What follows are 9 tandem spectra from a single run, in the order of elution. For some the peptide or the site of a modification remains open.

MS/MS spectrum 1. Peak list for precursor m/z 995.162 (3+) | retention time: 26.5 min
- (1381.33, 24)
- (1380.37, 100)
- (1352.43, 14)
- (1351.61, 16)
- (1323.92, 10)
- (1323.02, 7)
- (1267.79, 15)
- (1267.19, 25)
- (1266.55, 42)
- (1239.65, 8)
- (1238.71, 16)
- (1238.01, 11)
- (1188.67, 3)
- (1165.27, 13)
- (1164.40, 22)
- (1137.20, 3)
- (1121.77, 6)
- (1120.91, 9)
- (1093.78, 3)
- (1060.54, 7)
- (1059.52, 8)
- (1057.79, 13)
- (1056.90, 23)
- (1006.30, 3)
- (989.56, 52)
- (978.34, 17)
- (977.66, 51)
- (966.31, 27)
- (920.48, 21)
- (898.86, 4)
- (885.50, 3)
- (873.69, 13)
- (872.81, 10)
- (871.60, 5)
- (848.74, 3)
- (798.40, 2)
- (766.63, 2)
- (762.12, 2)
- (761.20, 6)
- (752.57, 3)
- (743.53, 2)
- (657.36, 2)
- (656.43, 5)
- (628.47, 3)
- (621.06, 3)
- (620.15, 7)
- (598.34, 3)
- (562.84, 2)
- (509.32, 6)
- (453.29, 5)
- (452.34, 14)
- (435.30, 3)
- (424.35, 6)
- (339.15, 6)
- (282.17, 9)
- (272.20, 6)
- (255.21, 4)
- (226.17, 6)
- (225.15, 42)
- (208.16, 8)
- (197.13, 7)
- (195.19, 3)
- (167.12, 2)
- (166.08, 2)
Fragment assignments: a2 = 197.13, b2 = 225.15, y2 = 272.20, b3 = 282.17, b4 = 339.15, y3 = 435.30, b5 = 452.34, b5 isotope = 453.29, b6 = 509.32, b11++ = 562.84, y4 = 598.34, b7 = 656.43, b7 isotope = 657.36, b8 = 743.53, b15++ = 761.20, y6 = 798.40, b9 = 871.60, y7 = 885.50, y26+++ = 920.48, y27+++ = 966.31, precursor-H2O+++ = 989.56, y19++ = 1056.90, y9 = 1059.52, b22++ = 1093.78, y20++ = 1120.91, b23++ = 1137.20, y21++ = 1164.40, y10 = 1188.67, y22++ = 1238.01, y23++ = 1266.55, y25++ = 1351.61, y26++ = 1380.37
Proposed peptides:
#1 SHGGLGFSKPRPVAESSTQ[Deamidated]SSSSIYYPR	likely
Precursor neutral mass: 2982.464 Da

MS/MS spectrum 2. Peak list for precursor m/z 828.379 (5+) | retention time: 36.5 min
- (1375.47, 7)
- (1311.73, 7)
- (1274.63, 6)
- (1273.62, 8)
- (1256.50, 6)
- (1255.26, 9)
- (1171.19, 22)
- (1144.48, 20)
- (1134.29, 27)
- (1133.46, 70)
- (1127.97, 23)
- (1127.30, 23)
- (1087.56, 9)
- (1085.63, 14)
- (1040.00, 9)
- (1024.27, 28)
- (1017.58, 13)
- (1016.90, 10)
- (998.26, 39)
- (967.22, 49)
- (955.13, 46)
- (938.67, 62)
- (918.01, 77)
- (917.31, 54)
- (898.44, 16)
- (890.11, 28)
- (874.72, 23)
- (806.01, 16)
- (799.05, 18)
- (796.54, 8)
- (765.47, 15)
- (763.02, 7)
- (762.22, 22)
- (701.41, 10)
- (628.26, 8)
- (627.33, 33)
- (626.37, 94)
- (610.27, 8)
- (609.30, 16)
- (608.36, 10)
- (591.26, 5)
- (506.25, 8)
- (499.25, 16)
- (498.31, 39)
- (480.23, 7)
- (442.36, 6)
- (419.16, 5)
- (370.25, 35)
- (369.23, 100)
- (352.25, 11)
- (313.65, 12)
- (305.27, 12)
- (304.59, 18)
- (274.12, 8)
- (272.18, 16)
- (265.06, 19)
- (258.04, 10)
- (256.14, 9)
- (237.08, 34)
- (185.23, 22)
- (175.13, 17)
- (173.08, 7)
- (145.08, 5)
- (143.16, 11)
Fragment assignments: y1 = 175.13, y3++ = 185.23, a2 = 237.08, b2 = 265.06, y2 = 272.18, y5++ = 313.65, y3-NH3 = 352.25, y3 = 369.23, y3 isotope = 370.25, y8++ = 442.36, y4-H2O = 480.23, y4 = 498.31, y4 isotope = 499.25, b4 = 506.25, y5-H2O = 608.36, y5-NH3 = 609.30, y5-NH3 isotope = 610.27, y5 = 626.37, y5 isotope = 627.33, b13++ = 762.22, y7 = 796.54, b20+++ = 799.05, b23+++ = 898.44, b16++ or b25+++ = 955.13, b26+++ = 998.26, b19++ = 1133.46, y22-H2O++ = 1171.19, b22++ = 1311.73, b24++ = 1375.47
Proposed peptides:
#1 TYLQQHEETPASHEKEGYHQLN[Deamidated]AGIEGCCSGIQEPPR	long shot
#2 TYLQQHEETPASHEKEGYHQ[Deamidated]LNAGIEGCCSGIQEPPR	long shot
#3 TYLQQ[Deamidated]HEETPASHEKEGYHQLNAGIEGCCSGIQEPPR	long shot
#4 TYLQQHEETPASHEKEGYHQLNAGIEGCCSGIQEPPR with an M+1 precursor	long shot
Protein's organism: Mus musculus
Precursor neutral mass: 4136.859 Da

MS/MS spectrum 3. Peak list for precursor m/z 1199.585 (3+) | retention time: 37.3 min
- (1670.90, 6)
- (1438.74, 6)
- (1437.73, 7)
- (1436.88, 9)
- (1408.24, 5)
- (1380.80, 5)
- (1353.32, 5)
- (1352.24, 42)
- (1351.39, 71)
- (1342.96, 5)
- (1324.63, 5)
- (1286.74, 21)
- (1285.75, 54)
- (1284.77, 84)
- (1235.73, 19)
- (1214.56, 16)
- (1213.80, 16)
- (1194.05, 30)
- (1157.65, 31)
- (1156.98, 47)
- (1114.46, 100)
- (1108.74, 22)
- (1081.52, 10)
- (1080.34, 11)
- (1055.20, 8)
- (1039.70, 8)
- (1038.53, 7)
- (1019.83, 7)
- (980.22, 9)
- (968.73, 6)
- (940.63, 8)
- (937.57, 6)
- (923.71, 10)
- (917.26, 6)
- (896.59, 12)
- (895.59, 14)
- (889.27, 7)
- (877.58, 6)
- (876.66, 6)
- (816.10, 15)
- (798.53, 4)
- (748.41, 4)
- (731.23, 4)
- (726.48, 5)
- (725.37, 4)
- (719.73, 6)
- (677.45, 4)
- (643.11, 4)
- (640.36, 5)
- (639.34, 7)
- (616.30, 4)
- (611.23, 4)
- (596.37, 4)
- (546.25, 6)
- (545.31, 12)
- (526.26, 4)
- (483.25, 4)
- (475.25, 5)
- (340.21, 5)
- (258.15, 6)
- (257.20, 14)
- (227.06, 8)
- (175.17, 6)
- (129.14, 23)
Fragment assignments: b2++ = 129.14, y1 = 175.17, b2 = 257.20, b4 = 483.25, y4 = 545.31, b5 = 596.37, b6 = 725.37, y7 = 889.27, b8 = 895.59, y17++ = 980.22, y19++ = 1108.74, y31+++ or y20-H2O++ = 1156.98, y24++ = 1351.39, b13 = 1380.80
Proposed peptides:
#1 KKPEIEGLPSEGDQEERLGAEPTSETQDELQR with an M+1 precursor	likely
Precursor neutral mass: 3595.733 Da (M+1 peak)

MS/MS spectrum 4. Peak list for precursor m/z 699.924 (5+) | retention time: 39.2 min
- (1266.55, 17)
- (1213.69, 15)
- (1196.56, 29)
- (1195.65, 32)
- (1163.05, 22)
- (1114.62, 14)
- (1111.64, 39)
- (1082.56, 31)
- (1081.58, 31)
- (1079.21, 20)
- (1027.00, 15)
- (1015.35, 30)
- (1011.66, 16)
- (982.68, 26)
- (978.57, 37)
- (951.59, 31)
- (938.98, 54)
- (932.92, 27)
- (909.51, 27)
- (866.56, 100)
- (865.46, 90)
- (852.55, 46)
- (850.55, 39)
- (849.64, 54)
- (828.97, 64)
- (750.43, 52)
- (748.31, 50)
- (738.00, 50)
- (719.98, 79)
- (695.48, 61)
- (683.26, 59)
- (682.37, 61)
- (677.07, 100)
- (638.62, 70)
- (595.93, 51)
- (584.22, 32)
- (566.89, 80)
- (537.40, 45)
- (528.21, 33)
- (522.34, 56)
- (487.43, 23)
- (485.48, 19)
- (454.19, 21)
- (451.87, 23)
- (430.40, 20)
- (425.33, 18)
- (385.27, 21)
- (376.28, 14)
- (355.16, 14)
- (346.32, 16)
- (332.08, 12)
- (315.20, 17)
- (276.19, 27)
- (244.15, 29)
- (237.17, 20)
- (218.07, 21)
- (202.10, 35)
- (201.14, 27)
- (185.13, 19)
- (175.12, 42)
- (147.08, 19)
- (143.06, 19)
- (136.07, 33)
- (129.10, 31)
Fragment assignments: a1 = 129.10, y1 = 175.12, y2 = 276.19, b7++ = 430.40, y4 = 522.34, b4 = 537.40, b15+++ = 566.89, b16+++ = 595.93, b12++ or b18+++ = 677.07, b19+++ = 719.98, y6 = 750.43, b15++ = 849.64, y7 = 865.46, y8 = 978.57, b18++ = 1015.35, b19++ = 1079.21, y9 = 1081.58, b20++ = 1114.62, y10 = 1195.65, y10 isotope = 1196.56, y11 = 1266.55
Proposed peptides:
#1 RHQDGHKLHGADTEDSEDQAANCLDLDFVTR with an M+2 precursor	near certain
Monoisotopic mass: 3492.5713 Da
Share of listed intensity explained: 40%
Backbone bonds with an ion: 15 of 30
Protein's organism: Mus musculus
Precursor neutral mass: 3494.584 Da (M+2 peak)

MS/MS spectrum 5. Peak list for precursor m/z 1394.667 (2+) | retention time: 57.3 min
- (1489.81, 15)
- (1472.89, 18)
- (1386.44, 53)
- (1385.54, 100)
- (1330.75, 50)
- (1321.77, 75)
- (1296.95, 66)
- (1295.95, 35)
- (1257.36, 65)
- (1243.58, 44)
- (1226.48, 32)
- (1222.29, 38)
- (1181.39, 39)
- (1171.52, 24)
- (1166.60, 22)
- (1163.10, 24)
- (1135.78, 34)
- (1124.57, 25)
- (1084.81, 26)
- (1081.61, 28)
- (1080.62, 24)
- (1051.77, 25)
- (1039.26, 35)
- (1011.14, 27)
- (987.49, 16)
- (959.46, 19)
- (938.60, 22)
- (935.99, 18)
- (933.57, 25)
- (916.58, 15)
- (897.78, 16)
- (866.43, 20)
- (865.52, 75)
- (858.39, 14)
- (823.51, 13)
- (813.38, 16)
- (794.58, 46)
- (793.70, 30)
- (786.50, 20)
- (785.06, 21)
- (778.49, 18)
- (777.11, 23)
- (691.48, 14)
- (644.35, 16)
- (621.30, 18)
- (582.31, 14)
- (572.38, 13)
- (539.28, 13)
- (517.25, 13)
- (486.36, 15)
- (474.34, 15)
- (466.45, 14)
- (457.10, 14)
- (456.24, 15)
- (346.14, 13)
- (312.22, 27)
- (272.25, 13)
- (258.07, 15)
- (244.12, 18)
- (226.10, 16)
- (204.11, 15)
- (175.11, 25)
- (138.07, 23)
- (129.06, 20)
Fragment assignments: y1-H2O = 129.06, y3 = 346.14, y4-H2O = 456.24, y4 = 474.34, y5 = 621.30, y7 = 865.52, y7 isotope = 866.43, a9 = 959.46, b9 = 987.49, y10 = 1080.62, b11 = 1181.39, y11 = 1243.58, b23++ = 1257.36, y12 = 1330.75, precursor-H2O++ = 1385.54
Proposed peptides:
#1 GSPYRESPLGHFESYGGTPFFQAQK with an M+1 precursor	near certain
Monoisotopic mass: 2786.3089 Da
Share of listed intensity explained: 31%
Backbone bonds with an ion: 10 of 24
Protein's organism: Mus musculus
Precursor neutral mass: 2787.319 Da (M+1 peak)

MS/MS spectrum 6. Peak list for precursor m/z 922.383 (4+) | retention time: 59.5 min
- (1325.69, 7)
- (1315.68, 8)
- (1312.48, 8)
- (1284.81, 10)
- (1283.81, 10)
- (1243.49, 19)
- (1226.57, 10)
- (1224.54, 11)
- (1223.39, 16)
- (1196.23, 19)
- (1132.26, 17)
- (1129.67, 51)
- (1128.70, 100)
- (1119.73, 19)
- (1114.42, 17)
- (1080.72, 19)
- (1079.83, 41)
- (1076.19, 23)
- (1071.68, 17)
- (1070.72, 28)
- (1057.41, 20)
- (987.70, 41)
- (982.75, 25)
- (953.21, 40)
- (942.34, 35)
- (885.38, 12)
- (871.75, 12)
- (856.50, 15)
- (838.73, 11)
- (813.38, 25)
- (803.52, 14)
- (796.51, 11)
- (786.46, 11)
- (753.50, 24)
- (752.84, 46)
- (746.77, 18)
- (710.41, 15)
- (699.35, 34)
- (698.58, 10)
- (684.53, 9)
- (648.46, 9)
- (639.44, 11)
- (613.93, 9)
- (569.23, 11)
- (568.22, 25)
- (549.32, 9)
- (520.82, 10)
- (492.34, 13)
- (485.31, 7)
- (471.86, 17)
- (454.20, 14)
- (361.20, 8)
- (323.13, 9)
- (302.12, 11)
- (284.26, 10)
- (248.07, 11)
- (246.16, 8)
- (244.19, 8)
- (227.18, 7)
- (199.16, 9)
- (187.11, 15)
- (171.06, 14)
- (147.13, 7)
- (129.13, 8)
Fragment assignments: y1-H2O = 129.13, y1 = 147.13, y2 = 248.07, b3 = 323.13, y3 = 361.20, b4 = 454.20, b8++ = 471.86, y4 = 492.34, b5 = 568.22, b5 isotope = 569.23, y5 = 639.44, b6 = 699.35, y6 = 710.41, y20+++ = 752.84, y21+++ = 786.46, y14++ = 796.51, b7 = 813.38, b8 = 942.34, y17++ = 953.21, y18-H3PO4++ = 987.70, b9 = 1057.41, y19++ or y20-H3PO4++ = 1079.83, b10 = 1114.42, y20++ = 1128.70, b11 = 1243.49, b12-H2O = 1312.48, y24++ = 1315.68, y12 = 1325.69
Proposed peptides:
#1 HANMNMNEDGESTPSS[Phospho]PSEEHTATDNIAFMITK	very likely
#2 HANMNMNEDGESTPS[Phospho]SPSEEHTATDNIAFMITK	long shot
Monoisotopic mass: 3685.5008 Da
Share of listed intensity explained: 54%
Backbone bonds with an ion: 20 of 32
Precursor neutral mass: 3685.503 Da

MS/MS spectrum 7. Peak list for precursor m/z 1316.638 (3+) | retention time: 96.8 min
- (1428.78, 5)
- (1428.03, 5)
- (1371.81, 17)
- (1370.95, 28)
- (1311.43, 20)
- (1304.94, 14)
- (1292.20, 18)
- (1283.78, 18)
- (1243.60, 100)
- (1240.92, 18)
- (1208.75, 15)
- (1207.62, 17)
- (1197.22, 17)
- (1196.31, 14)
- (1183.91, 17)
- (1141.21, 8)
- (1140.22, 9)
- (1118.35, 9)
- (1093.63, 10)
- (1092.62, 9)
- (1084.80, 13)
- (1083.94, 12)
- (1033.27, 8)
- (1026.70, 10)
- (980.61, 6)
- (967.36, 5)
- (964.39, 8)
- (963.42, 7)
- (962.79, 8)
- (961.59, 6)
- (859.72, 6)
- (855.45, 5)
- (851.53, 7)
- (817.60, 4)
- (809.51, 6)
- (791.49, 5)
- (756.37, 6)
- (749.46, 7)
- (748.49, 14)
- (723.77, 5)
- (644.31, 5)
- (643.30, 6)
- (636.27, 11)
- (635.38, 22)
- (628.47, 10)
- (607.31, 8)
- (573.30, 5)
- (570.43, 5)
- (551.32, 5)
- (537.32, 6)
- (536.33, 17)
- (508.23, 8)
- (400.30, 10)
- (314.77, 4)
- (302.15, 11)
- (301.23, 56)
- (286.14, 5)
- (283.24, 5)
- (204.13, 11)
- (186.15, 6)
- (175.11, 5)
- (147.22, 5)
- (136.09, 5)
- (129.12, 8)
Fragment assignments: y1-H2O = 129.12, imm(Y) = 136.09, y1 = 147.22, y2-H2O = 186.15, y2 = 204.13, y3-H2O = 283.24, b3 = 286.14, y3 = 301.23, y4 = 400.30, b5 = 536.33, b5 isotope = 537.32, y6 = 570.43, a6 = 607.31, b6 = 635.38, b6 isotope = 636.27, b7 = 748.49, b7 isotope = 749.46, y9 = 851.53, y10-H2O = 961.59, b10 = 1092.62, y11 = 1093.63, b11 = 1207.62, y12 = 1208.75, y24++ = 1370.95
Proposed peptides:
#1 GDILHVISQEDPNWWQAYREGDEDNQPLAGLVPGK with an M+1 precursor	long shot
Precursor neutral mass: 3946.892 Da (M+1 peak)

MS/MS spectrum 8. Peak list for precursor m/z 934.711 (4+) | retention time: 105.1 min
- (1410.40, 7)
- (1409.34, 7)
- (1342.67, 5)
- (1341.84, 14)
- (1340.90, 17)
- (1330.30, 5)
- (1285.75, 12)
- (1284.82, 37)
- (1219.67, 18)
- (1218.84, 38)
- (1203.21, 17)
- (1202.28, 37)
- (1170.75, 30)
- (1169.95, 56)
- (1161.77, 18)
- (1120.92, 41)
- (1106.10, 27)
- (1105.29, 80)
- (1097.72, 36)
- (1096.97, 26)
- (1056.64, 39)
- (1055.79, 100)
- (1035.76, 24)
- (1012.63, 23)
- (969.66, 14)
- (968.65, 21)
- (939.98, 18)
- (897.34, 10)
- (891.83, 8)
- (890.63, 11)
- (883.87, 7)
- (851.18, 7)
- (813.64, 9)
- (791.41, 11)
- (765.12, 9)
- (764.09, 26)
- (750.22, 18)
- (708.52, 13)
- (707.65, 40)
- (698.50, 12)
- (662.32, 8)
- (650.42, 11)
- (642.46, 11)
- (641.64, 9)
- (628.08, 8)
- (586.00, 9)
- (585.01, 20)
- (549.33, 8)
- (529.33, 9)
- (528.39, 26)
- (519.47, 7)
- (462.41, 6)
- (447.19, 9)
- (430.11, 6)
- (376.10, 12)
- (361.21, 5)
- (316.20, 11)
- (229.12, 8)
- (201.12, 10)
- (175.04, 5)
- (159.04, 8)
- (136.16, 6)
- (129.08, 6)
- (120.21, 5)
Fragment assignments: imm(F) = 120.21, imm(W) = 159.04, y1 = 175.04, a2 = 201.12, b2 = 229.12, y3 = 361.21, b3 = 376.10, b4 = 447.19, y4 = 462.41, b9++ = 528.39, y5 = 549.33, b10++ = 585.01, b11++ = 650.42, y6 = 662.32, b12++ = 707.65, b13++ = 764.09, y7 = 791.41, b14++ = 813.64, y8 = 890.63, y8 isotope = 891.83, y26+++ = 939.98, y18++ = 968.65, y20++ = 1055.79, y30+++ or y21-NH3++ = 1096.97, y21++ = 1105.29, y22++ = 1161.77, y32+++ = 1169.95, y33+++ = 1202.28, y23++ = 1218.84, y25++ = 1340.90, y26++ = 1409.34
Proposed peptides:
#1 MPFAWTAIHLMNIVSSAGSLERDSTEVEISTGER with an M+1 precursor	very likely
Monoisotopic mass: 3733.8080 Da
Share of listed intensity explained: 57%
Backbone bonds with an ion: 19 of 33
Protein's organism: Mus musculus
Precursor neutral mass: 3734.815 Da (M+1 peak)

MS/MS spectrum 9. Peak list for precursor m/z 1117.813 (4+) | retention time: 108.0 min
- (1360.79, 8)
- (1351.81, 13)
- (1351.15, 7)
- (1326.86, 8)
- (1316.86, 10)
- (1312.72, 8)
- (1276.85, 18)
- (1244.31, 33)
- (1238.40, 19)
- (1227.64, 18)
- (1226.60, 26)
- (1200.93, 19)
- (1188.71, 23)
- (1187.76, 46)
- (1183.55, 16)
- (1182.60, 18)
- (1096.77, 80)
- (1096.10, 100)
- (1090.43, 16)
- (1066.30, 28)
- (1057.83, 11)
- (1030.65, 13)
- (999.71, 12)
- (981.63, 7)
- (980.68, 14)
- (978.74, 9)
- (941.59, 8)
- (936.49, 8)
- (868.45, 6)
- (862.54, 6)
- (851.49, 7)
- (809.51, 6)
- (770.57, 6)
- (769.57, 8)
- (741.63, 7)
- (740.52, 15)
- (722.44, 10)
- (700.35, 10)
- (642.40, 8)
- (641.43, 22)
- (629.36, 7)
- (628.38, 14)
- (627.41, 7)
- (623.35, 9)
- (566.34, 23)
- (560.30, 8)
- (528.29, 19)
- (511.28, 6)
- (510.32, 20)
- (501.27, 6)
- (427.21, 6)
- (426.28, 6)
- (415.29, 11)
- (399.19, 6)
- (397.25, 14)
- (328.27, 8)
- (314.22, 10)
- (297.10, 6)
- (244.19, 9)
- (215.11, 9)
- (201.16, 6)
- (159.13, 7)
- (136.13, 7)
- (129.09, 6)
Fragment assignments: y1-H2O = 129.09, imm(W) = 159.13, b2 = 201.16, y2 = 244.19, b3 = 314.22, b4-H2O = 397.25, b4 = 415.29, b5-H2O = 510.32, b5-H2O isotope = 511.28, b5 = 528.29, y5 = 566.34, b6-H2O = 623.35, b6 = 641.43, b6 isotope = 642.40, b7-H2O = 722.44, b7 = 740.52, b7 isotope = 741.63, b8-NH3 = 851.49, b8 = 868.45, y18++ = 1066.30, b11 = 1182.60, b11 isotope = 1183.55, y21++ = 1187.76, y32+++ = 1200.93, y10 = 1226.60, y10 isotope = 1227.64, y22++ = 1244.31, b25-H2O++ = 1316.86, y24++ = 1351.15
Proposed peptides:
#1 AEITLLVQGQEPPGFWDVLGGEPSEIKNHVPDDFWPPQPK with an M+1 precursor	likely
#2 AEITLLVQGQ[Deamidated]EPPGFWDVLGGEPSEIKNHVPDDFWPPQPK	long shot
Precursor neutral mass: 4467.223 Da (M+1 peak)

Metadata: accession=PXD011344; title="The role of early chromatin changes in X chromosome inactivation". Origin (species): Mus musculus. Sample conditions: strain: TX1072 female embryonic stem cell line or derived clone; material: embryonic stem cell nuclear extract; extract: anti-FLAG immunoprecipitation, on-bead digest. enzyme=trypsin. Instrument: Orbitrap Fusion; fragmentation: HCD. Fragment m/z values are accurate only to about 0.5.